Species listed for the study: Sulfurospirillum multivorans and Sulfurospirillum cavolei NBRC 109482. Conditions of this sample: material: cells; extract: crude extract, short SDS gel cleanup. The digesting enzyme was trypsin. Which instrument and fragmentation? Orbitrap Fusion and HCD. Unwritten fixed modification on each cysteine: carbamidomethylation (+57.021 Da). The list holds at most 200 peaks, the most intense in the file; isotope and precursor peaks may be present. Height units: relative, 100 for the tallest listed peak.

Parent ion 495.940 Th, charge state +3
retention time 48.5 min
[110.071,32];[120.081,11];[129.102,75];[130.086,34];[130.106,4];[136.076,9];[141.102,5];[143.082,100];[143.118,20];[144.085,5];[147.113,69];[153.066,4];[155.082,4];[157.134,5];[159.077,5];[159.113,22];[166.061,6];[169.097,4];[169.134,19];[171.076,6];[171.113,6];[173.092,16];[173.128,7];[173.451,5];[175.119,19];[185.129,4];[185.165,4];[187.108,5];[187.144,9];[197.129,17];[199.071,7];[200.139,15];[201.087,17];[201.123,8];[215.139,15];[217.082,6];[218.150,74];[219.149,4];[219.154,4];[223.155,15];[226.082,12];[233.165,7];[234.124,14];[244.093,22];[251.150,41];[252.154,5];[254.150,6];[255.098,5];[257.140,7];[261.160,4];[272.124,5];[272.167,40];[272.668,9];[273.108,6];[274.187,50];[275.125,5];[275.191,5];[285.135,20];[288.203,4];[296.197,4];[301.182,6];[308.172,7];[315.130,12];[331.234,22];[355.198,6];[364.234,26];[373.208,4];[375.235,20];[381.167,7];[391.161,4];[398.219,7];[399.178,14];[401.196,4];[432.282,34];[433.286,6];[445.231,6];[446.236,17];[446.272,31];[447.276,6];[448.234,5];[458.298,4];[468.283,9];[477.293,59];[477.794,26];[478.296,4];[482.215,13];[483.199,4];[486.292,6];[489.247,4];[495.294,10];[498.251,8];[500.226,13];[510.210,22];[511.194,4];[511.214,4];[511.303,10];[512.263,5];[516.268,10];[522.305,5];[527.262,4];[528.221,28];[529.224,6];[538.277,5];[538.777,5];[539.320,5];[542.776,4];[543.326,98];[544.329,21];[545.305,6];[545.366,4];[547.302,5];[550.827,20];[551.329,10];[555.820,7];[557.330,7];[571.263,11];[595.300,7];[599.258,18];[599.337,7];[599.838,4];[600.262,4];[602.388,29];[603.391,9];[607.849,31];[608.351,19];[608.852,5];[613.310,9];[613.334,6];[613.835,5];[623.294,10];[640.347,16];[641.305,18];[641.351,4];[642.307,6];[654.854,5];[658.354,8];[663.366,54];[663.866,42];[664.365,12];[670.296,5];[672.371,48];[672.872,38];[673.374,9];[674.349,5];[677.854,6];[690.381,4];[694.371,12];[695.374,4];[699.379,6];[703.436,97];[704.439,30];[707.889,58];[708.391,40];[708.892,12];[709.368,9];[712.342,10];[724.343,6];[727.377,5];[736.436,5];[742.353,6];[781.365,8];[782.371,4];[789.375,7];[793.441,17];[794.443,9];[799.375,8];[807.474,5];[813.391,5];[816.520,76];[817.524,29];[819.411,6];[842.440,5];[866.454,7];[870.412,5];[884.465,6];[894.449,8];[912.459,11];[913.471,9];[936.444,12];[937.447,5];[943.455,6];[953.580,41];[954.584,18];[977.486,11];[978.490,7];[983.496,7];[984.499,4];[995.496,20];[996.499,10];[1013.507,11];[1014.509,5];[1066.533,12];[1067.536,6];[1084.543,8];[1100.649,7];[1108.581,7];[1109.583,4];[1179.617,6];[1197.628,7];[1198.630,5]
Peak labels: Imm-H (110.071), Imm-F (120.081), y1-H2O (129.102), y1-NH3 (130.086), y1-H2O isotope (130.106), b2 (143.082), int(GI-CO) (143.118), b2 isotope (144.085), y1 (147.113), int(LA-CO) (157.134), int(TG) (159.077), int(GI) (171.113), int(AE-CO) (173.092), int(LA) (185.129), int(IT-CO) (187.144), int(IT-H2O) (197.129), y2-H2O (200.139), int(AE) (201.087), y2-NH3 (201.123), int(IT) (215.139), y2 (218.150), y2 isotope (219.154), int(EN-H2O) (226.082), int(EN) (244.093), int(FH-CO) (257.140), b3 (272.124), int(FH) (285.135), int(AEN) (315.130), y3 (331.234), int(TGIT) (373.208), int(ENF) (391.161), int(FHI) (398.219), int(NFH) (399.178), y4 (432.282), y4 isotope (433.286), y9-H2O++ (468.283), y9++ (477.293), y9++ isotope (477.794), y9++ 2nd isotope (478.296), int(NFHI) (512.263), int(ENFH) (528.221), int(ENFH) isotope (529.224), y5 (545.366), y10++ (550.827), y10++ isotope (551.329), y11-NH3++ (599.337), y11-NH3++ isotope (599.838), y6 (602.388), y6 isotope (603.391), y11++ (607.849), y11++ isotope (608.351), y11++ 2nd isotope (608.852), y12-H2O++ (663.366), y12-H2O++ isotope (663.866), y12-H2O++ 2nd isotope (664.365), b6 (670.296), y12++ (672.371), y12++ isotope (672.872), y12++ 2nd isotope (673.374), y13-NH3++ (699.379), y7 (703.436), y7 isotope (704.439), y13++ (707.889), y13++ isotope (708.391), y13++ 2nd isotope (708.892), y8 (816.520), y8 isotope (817.524), y9 (953.580), y9 isotope (954.584), y10 (1100.649)
Putative peptide: AAENFHITGITLAK (99%)
PTMs: none | Calculated mass: 1484.7987 Da | Intensity explained: 56% | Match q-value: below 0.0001
Likely also present: LHLFESTDPASIR [z=3] - y1 (175.119), b2 (251.150), y2 (288.203), b3 (364.234), y3 (375.235), y4 (446.272), b4 (511.303), y5 (543.326), b5 (640.347), y6 (658.354), b6 (727.377), b8 (943.455)